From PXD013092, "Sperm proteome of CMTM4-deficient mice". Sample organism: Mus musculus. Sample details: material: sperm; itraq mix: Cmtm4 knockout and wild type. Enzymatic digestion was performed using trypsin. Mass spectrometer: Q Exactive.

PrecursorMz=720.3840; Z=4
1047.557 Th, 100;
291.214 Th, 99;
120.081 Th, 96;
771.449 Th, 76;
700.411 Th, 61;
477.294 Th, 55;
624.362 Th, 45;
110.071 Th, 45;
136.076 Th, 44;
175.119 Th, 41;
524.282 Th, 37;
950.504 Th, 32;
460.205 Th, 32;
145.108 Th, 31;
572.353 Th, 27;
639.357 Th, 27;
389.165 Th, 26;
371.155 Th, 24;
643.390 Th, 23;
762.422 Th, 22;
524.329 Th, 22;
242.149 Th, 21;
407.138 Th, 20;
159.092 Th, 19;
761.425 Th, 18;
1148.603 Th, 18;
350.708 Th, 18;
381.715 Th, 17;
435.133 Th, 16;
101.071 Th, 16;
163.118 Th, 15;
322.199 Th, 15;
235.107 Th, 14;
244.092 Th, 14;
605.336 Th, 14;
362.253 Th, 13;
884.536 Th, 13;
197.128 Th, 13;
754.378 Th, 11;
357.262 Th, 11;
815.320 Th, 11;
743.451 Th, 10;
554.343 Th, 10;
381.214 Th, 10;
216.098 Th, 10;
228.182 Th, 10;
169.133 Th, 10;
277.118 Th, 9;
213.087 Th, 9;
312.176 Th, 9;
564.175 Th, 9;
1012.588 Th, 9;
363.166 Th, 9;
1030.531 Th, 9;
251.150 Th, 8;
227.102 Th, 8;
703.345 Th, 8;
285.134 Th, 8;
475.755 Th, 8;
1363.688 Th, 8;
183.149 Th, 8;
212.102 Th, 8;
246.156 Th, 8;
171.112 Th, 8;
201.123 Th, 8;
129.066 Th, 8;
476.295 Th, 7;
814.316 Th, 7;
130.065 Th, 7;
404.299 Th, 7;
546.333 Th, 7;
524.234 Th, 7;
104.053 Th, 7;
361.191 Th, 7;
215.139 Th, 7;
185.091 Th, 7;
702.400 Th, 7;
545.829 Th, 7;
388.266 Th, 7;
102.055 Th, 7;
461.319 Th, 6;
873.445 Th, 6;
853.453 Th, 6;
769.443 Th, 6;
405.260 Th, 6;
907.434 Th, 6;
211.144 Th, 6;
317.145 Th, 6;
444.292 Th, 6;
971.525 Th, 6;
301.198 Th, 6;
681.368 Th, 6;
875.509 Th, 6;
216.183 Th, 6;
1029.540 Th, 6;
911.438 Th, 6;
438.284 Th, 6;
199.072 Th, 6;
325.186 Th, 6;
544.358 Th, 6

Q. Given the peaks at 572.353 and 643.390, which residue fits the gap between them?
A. The peaks are 71.037 apart, matching alanine (A) with residue mass 71.037.

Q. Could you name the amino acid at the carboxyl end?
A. R, that is, arginine.

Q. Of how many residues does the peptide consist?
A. It contains 26 residues.

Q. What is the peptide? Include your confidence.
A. [iTRAQ4plex]-VLSQAGALQLGADFSQTPPVDDVLHR (confidence 0.99)

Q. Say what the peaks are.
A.
mz,ion
101.07,Q immonium
110.07,H immonium
120.08,F immonium
129.07,internal-AG
145.11,intact tag
169.13,internal-PV-CO
171.11,internal-LG
175.12,y1
197.13,internal-PV
201.12,internal-LS
216.10,internal-SQ
216.18,a1
235.11,internal-FS
242.15,internal-LQ
244.09,internal-GAD
251.15,internal-LH
312.18,y2
317.15,internal-SQT
357.26,b2
363.17,internal-FSQ
444.29,b3
475.76,y8^2+
524.23,internal-PPVDD
524.28,y9^2+
524.33,y4
544.36,a4
554.34,b4-H2O
572.35,b4
639.36,y5
643.39,b5
700.41,b6
743.45,a7
754.38,y6
771.45,b7
853.45,y7
884.54,b8
950.50,y8
1012.59,b9
1029.54,y9-H2O
1030.53,y9-NH3
1047.56,y9
1148.60,y10
1363.69,y12

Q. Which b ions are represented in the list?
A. b2, b3, b4, b5, b6, b7, b8 and b9.

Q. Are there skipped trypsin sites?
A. Missed sites: 0.